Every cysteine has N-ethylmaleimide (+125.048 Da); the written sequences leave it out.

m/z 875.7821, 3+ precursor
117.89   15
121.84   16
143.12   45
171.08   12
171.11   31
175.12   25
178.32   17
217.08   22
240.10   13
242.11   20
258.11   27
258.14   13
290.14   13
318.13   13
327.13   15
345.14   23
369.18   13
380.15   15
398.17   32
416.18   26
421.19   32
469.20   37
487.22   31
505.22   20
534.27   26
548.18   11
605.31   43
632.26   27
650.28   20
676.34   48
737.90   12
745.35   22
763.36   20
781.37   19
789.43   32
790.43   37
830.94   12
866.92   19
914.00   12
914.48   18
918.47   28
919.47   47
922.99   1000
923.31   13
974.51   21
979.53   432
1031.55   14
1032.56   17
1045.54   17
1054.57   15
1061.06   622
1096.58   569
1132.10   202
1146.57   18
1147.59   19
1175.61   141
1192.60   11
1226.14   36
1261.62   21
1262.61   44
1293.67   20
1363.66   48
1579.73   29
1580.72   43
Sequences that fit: {"SSTSAAYLPSSVYTRPNLCILTR": "99%"}
Modifications: only the fixed ones; Theoretical neutral mass: 2624.3268 Da; Precursor mass error: -0.9 ppm; Intensity explained: 72%; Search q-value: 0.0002; Observed mass: 2624.324 Da
Peaks accounted for: 175.12 -> y(1), 258.11 -> b(3)-H2O, 345.14 -> b(4)-H2O, 416.18 -> b(5)-H2O, 487.22 -> b(6)-H2O, 505.22 -> b(6), 650.28 -> b(7)-H2O, 737.90 -> y(11) 2+, 763.36 -> b(8)-H2O, 781.37 -> b(8), 830.94 -> y(13) 2+, 914.48 -> y(15)-NH3 2+, 922.99 -> y(15) 2+, 979.53 -> y(16) 2+, 1054.57 -> y(8), 1061.06 -> y(17) 2+, 1096.58 -> y(18) 2+, 1132.10 -> y(19) 2+, 1226.14 -> y(21) 2+
Probably co-isolated: AVSETDDLELAALMDR, 2+, precursor 874.92. Ions: 171.11 -> b(2), 290.14 -> y(2), 421.19 -> y(3), 534.27 -> y(4), 605.31 -> y(5), 676.34 -> y(6), 789.43 -> y(7), 918.47 -> y(8), 1031.55 -> y(9), 1146.57 -> y(10)

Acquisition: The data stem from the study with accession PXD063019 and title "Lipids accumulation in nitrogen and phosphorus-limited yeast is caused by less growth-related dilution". Species listed for the study: Yarrowia lipolytica and Rhodotorula toruloides. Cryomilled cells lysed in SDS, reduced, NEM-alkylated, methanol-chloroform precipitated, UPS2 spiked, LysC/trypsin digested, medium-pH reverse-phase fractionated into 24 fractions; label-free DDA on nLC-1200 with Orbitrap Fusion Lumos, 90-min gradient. Recorded for this sample: strain: IFO0880; material: cells; method: label-free data-dependent acquisition, Orbitrap Fusion Lumos. Proteins were cut into peptides with trypsin. Peptide fragmentation: HCD.